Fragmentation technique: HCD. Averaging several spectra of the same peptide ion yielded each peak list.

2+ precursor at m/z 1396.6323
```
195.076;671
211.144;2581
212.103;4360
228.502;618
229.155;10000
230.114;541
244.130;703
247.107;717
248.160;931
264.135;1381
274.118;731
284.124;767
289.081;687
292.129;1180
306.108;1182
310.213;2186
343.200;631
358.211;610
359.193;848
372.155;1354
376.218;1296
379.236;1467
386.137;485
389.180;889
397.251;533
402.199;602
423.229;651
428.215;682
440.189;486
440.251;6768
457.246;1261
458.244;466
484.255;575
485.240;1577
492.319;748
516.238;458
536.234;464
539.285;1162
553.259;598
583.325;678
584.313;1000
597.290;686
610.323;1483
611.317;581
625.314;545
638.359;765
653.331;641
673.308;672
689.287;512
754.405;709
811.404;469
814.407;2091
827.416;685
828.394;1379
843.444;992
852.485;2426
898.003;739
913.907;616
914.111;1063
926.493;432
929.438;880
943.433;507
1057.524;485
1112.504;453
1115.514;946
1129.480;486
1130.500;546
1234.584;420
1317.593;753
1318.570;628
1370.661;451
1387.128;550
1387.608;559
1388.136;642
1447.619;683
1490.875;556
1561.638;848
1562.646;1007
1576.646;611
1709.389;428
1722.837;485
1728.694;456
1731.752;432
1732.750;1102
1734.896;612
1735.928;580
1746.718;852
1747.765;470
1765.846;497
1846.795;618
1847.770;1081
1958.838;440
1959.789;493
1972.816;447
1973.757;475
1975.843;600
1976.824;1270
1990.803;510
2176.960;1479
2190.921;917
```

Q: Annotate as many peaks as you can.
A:
* 248.160 = y2
* 376.218 = y3
* 539.285 = y4
* 610.323 = y5
* 814.407 = y7
* 929.438 = y8
* 1115.514 = y9
* 1317.593 = y11
* 1561.638 = y13
* 1731.752 = y15
* 1846.795 = y16
* 292.129 = b2
* 389.180 = b3
* 358.211 = y3-H2O
* 359.193 = y3-NH3
* 274.118 = b2-H2O
* 372.155 = b3-NH3
* 484.255 = b4-H2O
* 485.240 = b4-NH3
* 583.325 = b5-H2O
* 584.313 = b5-NH3
* 264.135 = a2
* 1387.608 = prec-H2O^2
* 1388.136 = prec-NH3^2
* 310.213 = int(PIV)
* 611.317 = y5+i
* 1562.646 = y13+i
* 1847.770 = y16+i

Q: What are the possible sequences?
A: QYPIVSIE[+15.9949]DGLDESDWDGFAYQTK (confidence 99%)

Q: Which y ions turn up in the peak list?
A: y2, y3, y4, y5, y7, y8, y9, y11, y13, y15 and y16.

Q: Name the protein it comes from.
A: Enolase (eno, P0A6P9), residues 283 to 306.

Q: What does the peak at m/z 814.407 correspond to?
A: m/z 814.407, ion y7, the last 7 residues (GFAYQTK), charge 1+.